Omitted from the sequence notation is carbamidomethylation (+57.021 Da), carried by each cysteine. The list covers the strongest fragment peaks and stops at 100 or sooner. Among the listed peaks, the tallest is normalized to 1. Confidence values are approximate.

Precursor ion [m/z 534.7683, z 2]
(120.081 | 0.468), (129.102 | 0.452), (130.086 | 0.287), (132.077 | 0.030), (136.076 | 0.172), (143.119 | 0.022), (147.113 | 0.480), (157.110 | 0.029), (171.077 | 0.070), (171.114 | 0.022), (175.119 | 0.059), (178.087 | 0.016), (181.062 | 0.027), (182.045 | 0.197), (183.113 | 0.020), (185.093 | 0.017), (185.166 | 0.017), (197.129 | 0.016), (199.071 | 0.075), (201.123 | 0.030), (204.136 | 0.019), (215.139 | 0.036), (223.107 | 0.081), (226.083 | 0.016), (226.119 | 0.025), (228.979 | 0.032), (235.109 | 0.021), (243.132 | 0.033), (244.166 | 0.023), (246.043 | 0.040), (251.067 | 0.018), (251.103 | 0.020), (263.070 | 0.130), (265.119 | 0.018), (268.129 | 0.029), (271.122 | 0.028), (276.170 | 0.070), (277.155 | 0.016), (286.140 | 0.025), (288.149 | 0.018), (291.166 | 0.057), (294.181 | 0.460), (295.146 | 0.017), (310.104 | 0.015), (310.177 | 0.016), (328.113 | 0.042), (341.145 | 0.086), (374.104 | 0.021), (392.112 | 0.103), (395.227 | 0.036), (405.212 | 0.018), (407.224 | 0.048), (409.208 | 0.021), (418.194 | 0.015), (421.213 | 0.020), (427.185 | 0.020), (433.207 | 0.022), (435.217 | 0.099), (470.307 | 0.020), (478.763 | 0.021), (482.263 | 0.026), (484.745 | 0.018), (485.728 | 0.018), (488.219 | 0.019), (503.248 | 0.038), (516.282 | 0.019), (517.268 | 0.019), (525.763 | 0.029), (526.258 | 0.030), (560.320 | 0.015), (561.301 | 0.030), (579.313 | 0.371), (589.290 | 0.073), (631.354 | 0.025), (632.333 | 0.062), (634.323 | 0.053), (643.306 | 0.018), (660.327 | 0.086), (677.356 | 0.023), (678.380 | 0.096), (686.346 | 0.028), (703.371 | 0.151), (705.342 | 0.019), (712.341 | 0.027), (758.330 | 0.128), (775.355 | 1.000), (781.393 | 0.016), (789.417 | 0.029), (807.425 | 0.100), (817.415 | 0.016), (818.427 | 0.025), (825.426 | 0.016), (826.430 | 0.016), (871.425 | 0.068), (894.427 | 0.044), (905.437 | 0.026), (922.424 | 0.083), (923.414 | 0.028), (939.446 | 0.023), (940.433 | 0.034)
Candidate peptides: {"RMFPGADFK": "99%"}
Modifications: none
Elemental formula: C49H73N13O12S
Monoisotopic mass: 1067.5222 Da
Error: -0.2 ppm
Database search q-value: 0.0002
Measured neutral mass: 1067.522 Da
Order not shown by the fragments: R1-M2, P4-G5
Assigned peaks:
  120.081 imm(F)
  129.102 y1-H2O
  130.086 y1-NH3
  147.113 y1
  226.119 internal-PGA
  271.122 b2-NH3
  276.170 y2-H2O
  277.155 y2-NH3
  288.149 b2
  294.181 y2
  295.146 b5^2+
  341.145 internal-PGAD
  407.224 a3
  409.208 y3
  418.194 b3-NH3
  435.217 b3
  525.763 parent-H2O^2+
  526.258 parent-NH3^2+
  589.290 b5
  632.333 a6
  634.323 y6
  643.306 b6-NH3
  660.327 b6
  758.330 b7-NH3
  775.355 b7
  781.393 y7
  894.427 a8
  922.424 b8

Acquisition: Conditions of this sample: organism: Metallosphaera javensis and Candidatus Micrarchaeota ARM-1; material: whole cells; treatment: co-culture with symbiont ARM-1. Proteolysis: trypsin. MS/MS on Orbitrap Exploris 480, fragmentation by HCD.